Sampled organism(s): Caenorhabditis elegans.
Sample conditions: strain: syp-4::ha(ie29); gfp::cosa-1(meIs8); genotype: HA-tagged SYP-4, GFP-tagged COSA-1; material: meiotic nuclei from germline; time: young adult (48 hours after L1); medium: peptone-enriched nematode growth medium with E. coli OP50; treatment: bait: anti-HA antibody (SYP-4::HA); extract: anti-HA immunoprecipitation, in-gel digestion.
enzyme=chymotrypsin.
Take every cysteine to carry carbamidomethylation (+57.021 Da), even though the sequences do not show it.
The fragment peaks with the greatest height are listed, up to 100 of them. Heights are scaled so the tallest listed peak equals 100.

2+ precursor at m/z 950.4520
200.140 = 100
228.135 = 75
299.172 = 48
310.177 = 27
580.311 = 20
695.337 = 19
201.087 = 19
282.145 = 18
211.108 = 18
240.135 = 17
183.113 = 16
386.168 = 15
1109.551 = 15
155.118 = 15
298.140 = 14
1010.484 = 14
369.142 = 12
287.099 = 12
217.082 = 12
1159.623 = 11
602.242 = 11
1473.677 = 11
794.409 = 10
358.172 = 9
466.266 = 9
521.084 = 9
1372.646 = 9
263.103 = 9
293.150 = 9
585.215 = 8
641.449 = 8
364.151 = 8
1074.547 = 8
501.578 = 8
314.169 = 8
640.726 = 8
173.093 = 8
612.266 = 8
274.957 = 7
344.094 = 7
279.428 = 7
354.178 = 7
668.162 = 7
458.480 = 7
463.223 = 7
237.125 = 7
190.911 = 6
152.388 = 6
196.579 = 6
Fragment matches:
173.093,int. AE-CO
200.140,a2+
201.087,int. AE
211.108,b2-NH3+
217.082,int. TD
228.135,b2+
263.103,int. DF
282.145,b3-NH3+
287.099,int. DNG
293.150,y2-NH3+
299.172,b3+
310.177,y2+
364.151,int. TDF
386.168,int. VDNG
463.223,int. TDFV
466.266,y4+
580.311,y5+
695.337,y6+
794.409,y7+
1010.484,y9+
1109.551,y10+
Possible peptides: {"NLAETDFVDTVDNGVKY": "very strong"}
Modified residues: none
Chemical formula: C83H126N20O31
Cleavages seen: 9 of 16
Measured neutral mass: 1898.889 Da
Residues the ladder does not order: N1-L2, E4-F7, D9-T10, G14-V15, K16-Y17